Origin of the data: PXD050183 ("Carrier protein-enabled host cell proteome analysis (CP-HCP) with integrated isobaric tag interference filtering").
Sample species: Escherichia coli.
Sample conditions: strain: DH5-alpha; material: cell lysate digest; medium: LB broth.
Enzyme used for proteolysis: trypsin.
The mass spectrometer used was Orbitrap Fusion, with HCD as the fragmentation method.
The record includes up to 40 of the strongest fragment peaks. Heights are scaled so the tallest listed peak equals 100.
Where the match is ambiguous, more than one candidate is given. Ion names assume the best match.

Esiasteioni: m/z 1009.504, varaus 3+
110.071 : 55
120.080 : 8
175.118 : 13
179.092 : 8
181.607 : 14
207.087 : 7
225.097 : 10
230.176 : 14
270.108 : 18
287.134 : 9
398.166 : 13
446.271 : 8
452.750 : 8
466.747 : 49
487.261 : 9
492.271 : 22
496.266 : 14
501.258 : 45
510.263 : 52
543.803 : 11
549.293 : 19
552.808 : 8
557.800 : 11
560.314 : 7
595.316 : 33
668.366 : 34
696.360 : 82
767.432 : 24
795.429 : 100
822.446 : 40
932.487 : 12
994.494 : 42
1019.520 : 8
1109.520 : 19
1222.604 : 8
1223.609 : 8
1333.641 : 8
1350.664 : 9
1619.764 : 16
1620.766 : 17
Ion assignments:
* 175.118 = y1
* 446.271 = y4
* 560.314 = y5
* 822.446 = y7
* 994.494 = y9
* 1109.520 = y10
* 1222.604 = y11
* 1350.664 = y12
* 1619.764 = y15
* 492.271 = b2
* 549.293 = b3
* 696.360 = b4
* 795.429 = b5
* 932.487 = b6
* 466.747 = b6++
* 1019.520 = b7
* 510.263 = b7++
* 595.316 = b9++
* 1333.641 = y12-NH3
* 501.258 = b7-H2O++
* 557.800 = b8-H2O++
* 668.366 = a4
* 767.432 = a5
* 207.087 = int(HS-H2O)
* 225.097 = int(HS)
* 270.108 = int(PGD)
* 398.166 = int(PGDQ)
* 110.071 = imm(H)
* 120.080 = imm(F)
* 1223.609 = y11 13C
* 1620.766 = y15 13C
Matches:
  [TMT6plex]-FDGFVHSIGFAPGDQLDGDYVNAVTR	0.99
Mods: a TMT 6/10/11-plex tag on the N-terminus; Share of listed intensity explained: 89%; Backbone bonds with an ion: 16 of 25; Protein match: Enoyl-[acyl-carrier-protein] reductase [NADH] FabI (fabI, P0AEK5); Protein positions: 85-110; Protein's organism: Escherichia coli; Observed mass: 3025.490 Da; Residues whose order the peaks leave open: F1-D2, I8-G9, F10-A11, P12-D14, G18-D19, Y20-V21, A23-T25